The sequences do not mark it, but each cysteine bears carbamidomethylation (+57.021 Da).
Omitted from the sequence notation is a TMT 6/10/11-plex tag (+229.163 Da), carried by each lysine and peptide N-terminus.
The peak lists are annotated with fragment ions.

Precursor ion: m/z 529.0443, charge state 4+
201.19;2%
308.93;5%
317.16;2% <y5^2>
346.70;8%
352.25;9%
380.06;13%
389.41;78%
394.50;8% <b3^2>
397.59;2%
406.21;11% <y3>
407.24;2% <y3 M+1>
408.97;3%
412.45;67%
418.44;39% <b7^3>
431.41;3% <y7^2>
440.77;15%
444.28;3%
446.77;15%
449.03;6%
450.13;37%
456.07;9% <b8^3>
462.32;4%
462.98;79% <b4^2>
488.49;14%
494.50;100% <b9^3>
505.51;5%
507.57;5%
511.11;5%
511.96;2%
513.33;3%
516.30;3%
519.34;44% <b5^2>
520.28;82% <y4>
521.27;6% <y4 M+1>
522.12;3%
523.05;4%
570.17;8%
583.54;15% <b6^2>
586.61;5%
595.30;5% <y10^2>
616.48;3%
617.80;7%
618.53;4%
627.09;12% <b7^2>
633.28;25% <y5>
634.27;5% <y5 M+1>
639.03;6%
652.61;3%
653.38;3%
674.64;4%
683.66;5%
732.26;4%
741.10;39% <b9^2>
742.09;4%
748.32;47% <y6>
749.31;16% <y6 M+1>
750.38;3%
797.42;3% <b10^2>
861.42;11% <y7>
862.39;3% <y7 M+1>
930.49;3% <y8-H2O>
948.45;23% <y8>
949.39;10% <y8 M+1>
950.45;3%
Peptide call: AKEHLQSLDINCAR - very strong, 99%
Molecular formula: C84[13C]8H155N25[15N]2O27S; Calculated monoisotopic mass: 2112.1516 Da; Share of listed intensity explained: 62%; From protein: Cytochrome P450 2E1 (Cyp2e1, P05182); Measured neutral mass: 2112.148 Da; Order not fixed by the main ion series: A1-E3, C12-R14

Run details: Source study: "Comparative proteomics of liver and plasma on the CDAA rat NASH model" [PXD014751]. Species: Rattus norvegicus. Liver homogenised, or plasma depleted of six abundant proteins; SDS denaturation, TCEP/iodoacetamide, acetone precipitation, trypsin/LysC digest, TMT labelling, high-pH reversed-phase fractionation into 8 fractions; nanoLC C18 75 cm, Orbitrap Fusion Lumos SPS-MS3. The sample: strain: Han Wistar (RjHan:WI); time: 12 weeks on diet; diet: CDAA and CSAA animals mixed in one TMT plex. The digestion used trypsin. MS2 spectra: CID, acquired on Orbitrap Fusion Lumos. Fragment masses are of low resolution, good to about 0.5 m/z.